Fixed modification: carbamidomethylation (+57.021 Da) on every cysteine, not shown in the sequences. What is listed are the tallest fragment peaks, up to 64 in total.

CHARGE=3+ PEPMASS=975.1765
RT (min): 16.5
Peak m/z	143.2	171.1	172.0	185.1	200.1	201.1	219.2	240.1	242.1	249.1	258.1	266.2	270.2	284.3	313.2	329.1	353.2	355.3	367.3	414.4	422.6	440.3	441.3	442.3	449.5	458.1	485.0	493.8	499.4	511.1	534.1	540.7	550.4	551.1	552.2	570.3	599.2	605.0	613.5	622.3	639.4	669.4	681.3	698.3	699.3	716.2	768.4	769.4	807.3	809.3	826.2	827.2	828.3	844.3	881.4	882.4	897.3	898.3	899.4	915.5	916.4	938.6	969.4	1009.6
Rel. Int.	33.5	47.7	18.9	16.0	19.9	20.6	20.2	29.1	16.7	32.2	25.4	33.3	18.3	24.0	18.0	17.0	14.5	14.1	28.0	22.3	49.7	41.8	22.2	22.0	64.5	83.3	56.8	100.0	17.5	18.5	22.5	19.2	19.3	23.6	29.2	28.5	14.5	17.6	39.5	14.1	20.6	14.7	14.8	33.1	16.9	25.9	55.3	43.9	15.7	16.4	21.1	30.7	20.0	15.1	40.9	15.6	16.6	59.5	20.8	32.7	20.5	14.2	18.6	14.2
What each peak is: 219.2 -> y2+ | 266.2 -> b2+ | 367.3 -> b3+ | 716.2 -> b6+ | 844.3 -> b7+ | 422.6 -> b7++ | 915.5 -> b8+ | 493.8 -> b9++ | 550.4 -> b10++ | 622.3 -> b12++ | 201.1 -> y2-H2O+ | 258.1 -> y3-H2O+ | 669.4 -> y7-H2O+ | 249.1 -> b2-NH3+ | 552.2 -> b5-NH3+ | 698.3 -> b6-H2O+ | 897.3 -> b8-H2O+ | 699.3 -> b6-H2O+ isotope | 916.4 -> b8+ isotope
Candidate: QHTDSFQAALGSLPVDKAQELQAVLGLS
Conf.: highly likely
Mods: none; Mass error: -0.4 ppm; Explained intensity: 31%; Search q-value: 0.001

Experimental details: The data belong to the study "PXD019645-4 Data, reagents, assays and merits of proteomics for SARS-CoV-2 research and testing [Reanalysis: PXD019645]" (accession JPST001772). The digestion used trypsin. Instrument = Orbitrap Fusion Lumos. Low-resolution MS/MS; allow 0.5 m/z on fragment masses.